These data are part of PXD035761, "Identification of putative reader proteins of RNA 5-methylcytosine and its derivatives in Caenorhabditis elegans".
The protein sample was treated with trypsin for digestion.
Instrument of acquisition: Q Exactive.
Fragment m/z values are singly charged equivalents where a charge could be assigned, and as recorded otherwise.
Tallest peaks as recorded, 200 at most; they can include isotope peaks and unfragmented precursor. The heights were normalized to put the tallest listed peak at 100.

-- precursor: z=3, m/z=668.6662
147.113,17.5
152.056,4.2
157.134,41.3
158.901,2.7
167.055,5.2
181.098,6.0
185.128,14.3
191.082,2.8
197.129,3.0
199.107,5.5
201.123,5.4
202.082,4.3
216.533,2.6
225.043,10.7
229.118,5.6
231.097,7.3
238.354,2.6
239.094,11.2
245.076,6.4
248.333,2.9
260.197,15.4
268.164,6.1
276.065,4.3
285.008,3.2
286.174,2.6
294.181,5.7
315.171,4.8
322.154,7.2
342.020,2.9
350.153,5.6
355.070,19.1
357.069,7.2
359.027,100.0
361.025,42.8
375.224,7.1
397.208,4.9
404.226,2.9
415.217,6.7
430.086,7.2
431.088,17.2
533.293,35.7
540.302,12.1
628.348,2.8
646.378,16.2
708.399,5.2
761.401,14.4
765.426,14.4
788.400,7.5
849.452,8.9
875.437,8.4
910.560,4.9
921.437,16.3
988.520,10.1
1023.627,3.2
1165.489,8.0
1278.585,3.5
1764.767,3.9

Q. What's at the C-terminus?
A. It is lysine (K).

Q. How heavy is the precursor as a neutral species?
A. 2002.977 Da, calculated as (m/z − 1.00728) × 3.

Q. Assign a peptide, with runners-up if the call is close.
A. {"AITEPTILDEC(+57.02)DISADIK": "99%"}

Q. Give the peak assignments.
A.
147.113 → y1
157.134 → a2
185.128 → b2
260.197 → y2
268.164 → b3-H2O
286.174 → b3
375.224 → y3
397.208 → b4-H2O
415.217 → b4
533.293 → y5
540.302 → int PTILD
646.378 → y6
708.399 → b7-H2O
761.401 → y7
921.437 → y8
1165.489 → y10
1278.585 → y11

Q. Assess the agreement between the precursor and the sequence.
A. Since the calculated m/z is 668.6662, the error works out to -0.1 ppm.

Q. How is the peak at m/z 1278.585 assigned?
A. Identity of m/z 1278.585: y11 - the last 11 residues (LDECDISADIK), charge 1+.

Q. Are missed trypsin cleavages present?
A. No missed sites.